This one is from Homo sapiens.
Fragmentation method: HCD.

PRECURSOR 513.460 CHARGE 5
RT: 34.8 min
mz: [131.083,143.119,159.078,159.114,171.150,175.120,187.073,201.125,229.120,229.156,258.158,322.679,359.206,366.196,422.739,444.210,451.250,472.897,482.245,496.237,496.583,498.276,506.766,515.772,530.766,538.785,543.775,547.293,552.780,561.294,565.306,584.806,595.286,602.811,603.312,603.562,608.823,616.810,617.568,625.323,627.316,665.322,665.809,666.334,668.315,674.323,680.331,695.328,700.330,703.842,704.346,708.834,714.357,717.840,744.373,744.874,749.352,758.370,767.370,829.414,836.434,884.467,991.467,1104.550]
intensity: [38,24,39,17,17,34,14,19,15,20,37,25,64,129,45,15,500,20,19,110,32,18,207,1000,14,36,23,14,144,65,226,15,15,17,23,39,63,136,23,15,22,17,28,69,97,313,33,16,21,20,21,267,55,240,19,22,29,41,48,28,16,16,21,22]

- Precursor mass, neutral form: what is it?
  2562.264 Da, calculated as (m/z − 1.00728) × 5.

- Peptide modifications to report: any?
  Modifications to report: none.

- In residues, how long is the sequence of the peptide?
  Length: 23 residues.

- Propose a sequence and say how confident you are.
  {"SAESHRPPELQDSVEGLSERPSR": "firm, 99%"}

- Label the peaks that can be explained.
  175.120 -> y1, 359.206 -> y3, 258.158 -> y4²⁺, 322.679 -> y5²⁺, 366.196 -> y6²⁺, 422.739 -> y7²⁺, 451.250 -> y8²⁺, 515.772 -> y9²⁺, 565.306 -> y10²⁺, 608.823 -> y11²⁺, 666.334 -> y12²⁺, 159.078 -> b2, 668.315 -> b6, 991.467 -> b9, 496.237 -> b9²⁺, 1104.550 -> b10, 552.780 -> b10²⁺, 616.810 -> b11²⁺, 674.323 -> b12²⁺, 717.840 -> b13²⁺, 767.370 -> b14²⁺, 714.357 -> y6-NH3, 884.467 -> y8-NH3, 506.766 -> y9-H2O²⁺, 543.775 -> b10-H2O²⁺, 665.322 -> b12-H2O²⁺, 665.809 -> b12-NH3²⁺, 708.834 -> b13-H2O²⁺, 758.370 -> b14-H2O²⁺, 131.083 -> a2, 187.073 -> int. EG, 201.125 -> int. LS, 229.120 -> int. VE, 444.210 -> int. LQDS, 680.331 -> int. PPELQD

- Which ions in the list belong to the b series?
  b2, b6, b9, b10, b11, b12, b13 and b14.

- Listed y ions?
  y1, y3, y4, y5, y6, y7, y8, y9, y10, y11 and y12.

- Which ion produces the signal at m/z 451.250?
  m/z 451.250, ion y8²⁺, the last 8 residues (GLSERPSR), charge 2+.

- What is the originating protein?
  Ciliated left-right organizer ZP-N domains-containing protein (CIROZ, Q8N9H9), residues 801 to 823.